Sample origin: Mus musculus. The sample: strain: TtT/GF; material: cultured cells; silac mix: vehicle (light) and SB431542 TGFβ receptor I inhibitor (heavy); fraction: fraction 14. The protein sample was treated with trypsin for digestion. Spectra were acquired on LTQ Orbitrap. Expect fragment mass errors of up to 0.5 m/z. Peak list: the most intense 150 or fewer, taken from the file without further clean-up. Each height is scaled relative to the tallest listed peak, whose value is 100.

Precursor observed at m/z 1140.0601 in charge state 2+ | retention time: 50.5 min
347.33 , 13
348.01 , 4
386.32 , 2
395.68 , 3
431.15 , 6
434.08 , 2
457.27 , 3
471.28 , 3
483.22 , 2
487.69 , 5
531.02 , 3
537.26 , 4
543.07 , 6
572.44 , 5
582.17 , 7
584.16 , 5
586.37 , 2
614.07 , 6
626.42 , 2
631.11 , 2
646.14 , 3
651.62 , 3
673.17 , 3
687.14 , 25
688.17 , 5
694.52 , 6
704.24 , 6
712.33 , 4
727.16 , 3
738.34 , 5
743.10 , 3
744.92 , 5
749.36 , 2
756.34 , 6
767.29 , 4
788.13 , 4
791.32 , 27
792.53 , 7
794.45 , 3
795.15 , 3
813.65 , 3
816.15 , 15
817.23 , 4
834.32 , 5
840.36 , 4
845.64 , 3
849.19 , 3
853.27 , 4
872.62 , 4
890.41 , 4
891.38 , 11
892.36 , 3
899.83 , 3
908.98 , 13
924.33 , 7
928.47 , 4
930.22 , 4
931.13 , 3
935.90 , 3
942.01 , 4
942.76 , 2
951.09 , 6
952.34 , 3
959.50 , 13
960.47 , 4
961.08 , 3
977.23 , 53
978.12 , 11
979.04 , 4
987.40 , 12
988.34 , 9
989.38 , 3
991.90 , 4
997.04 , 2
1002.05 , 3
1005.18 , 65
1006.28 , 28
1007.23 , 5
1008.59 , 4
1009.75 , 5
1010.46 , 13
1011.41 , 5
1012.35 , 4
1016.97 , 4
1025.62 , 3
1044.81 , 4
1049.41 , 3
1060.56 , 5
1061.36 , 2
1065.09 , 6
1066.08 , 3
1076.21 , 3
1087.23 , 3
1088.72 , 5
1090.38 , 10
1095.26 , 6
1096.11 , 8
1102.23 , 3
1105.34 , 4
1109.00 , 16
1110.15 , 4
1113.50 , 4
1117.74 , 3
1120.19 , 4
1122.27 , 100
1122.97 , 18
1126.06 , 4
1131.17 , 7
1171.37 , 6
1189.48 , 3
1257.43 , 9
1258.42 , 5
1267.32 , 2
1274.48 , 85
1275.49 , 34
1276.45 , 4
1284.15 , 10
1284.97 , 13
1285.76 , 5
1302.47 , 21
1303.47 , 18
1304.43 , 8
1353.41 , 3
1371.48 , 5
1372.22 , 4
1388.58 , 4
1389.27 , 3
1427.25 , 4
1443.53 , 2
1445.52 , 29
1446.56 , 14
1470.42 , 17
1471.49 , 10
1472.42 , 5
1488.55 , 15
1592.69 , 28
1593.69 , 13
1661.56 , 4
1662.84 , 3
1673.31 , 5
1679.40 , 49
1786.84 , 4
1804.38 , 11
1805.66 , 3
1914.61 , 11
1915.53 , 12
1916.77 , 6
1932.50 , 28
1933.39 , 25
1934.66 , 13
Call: METTHSFGNPSISVSTQQPPK(+6) (confident, 99%)
Mods: a heavy SILAC label on K21
Molecular formula: C91[13C]6H153N27O34S
Bonds covered: 15 of 20
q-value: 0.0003
Protein: Lipoma-preferred partner homolog (Lpp, Q8BFW7)
Position in protein: 23-43
Taxon: Mus musculus
Stretches of unproven order: M1-T3, T16-Q17, P19-K21
Assignments: 1274.48 (y12); 1005.18 (b9); 977.23 (y9); 1679.40 (y16); 1275.49 (y12 M+1); 1445.52 (y14); 1592.69 (y15); 1932.50 (b18); 1006.28 (b9 M+1); 791.32 (y7); 687.14 (b6); 1933.39 (b18 M+1); 1302.47 (b12); 1303.47 (b12 M+1); 1470.42 (b14-H2O); 1488.55 (b14); 816.15 (b7-H2O); 1446.56 (y14 M+1); 908.98 (y17++); 347.33 (y3); 1593.69 (y15 M+1); 959.50 (y18++); 1915.53 (b18-H2O M+1); 891.38 (b8); 1804.38 (b17); 978.12 (y9 M+1); 1914.61 (b18-H2O); 1090.38 (y10); 1257.43 (y12-NH3); 582.17 (b5-H2O); 704.24 (y6); 1171.37 (b11-H2O); 688.17 (b6 M+1); 1258.42 (y12-NH3 M+1); 817.23 (b7-H2O M+1); 1388.58 (y13); 890.41 (y8); 1102.23 (b10); 1389.27 (b13); 892.36 (b8 M+1)